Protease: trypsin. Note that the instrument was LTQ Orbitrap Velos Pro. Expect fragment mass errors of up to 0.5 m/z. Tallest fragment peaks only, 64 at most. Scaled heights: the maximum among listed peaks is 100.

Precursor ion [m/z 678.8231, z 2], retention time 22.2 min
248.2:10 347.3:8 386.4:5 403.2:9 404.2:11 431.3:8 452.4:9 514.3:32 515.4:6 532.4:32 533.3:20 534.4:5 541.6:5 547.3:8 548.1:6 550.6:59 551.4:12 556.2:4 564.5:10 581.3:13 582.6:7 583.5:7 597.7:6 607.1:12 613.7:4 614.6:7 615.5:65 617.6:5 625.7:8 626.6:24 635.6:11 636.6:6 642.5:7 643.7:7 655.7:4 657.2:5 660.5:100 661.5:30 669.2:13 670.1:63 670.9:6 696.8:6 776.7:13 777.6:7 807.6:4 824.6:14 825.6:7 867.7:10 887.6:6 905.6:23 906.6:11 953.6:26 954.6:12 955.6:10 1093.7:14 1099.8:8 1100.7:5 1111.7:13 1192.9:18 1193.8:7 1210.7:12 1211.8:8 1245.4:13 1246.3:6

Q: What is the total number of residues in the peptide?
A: Its length is 12 residues.

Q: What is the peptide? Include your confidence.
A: SGIH[+57.0215]ENEEGTVK (strong, 85%)

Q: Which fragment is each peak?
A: {"precursor-H2O 2+": 670.1, "y9 2+": 550.6, "b8": 953.6, "y11-H2O 2+": 626.6, "y8": 905.6, "b10-H2O": 1093.7, "b7": 824.6, "b5": 581.3, "y7": 776.7, "b10": 1111.7, "b11": 1210.7, "b8 M+1": 954.6, "y10 2+": 607.1, "y8 M+1": 906.6, "y4": 404.2, "y11 2+": 635.6, "b4": 452.4, "b11 M+1": 1211.8, "y3": 347.3, "y9": 1099.8, "b7 M+1": 825.6, "y7 M+1": 777.6, "y8-H2O": 887.6, "y9 M+1": 1100.7, "y4-H2O": 386.4, "b7-NH3": 807.6}

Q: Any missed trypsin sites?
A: Zero missed sites.

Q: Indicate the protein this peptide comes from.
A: Transcription termination/antitermination protein NusG (nusG, A0AAE2EHJ6, Mycoplasma mycoides), residues 167 to 178.